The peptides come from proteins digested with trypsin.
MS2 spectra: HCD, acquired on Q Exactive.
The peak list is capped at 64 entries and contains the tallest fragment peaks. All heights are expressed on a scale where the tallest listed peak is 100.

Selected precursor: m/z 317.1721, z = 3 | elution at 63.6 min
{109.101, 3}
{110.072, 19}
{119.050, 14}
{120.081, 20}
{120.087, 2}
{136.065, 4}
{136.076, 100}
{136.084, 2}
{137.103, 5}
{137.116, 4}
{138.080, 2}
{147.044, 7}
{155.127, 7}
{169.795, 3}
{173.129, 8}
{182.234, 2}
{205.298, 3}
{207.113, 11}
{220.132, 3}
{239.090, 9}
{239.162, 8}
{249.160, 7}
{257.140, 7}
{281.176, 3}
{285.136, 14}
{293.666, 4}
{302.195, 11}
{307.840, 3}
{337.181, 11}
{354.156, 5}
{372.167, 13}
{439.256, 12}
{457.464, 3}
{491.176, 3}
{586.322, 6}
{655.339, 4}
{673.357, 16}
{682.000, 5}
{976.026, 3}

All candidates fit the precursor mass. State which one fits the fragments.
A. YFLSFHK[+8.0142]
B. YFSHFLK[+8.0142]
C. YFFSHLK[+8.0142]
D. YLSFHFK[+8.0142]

D (YLSFHFK[+8.0142]).

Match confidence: 99%
Peaks accounted for:
110.07  H immonium
120.08  F immonium
136.08  Y immonium
137.12  y1-H2O
155.13  y1
220.13  y3++
249.16  a2
257.14  int. FH-CO
285.14  int. FH
293.67  y4++
302.20  y2
337.18  y5++
354.16  int. SFH-H2O
372.17  int. SFH
439.26  y3
586.32  y4
655.34  y5-H2O
673.36  y5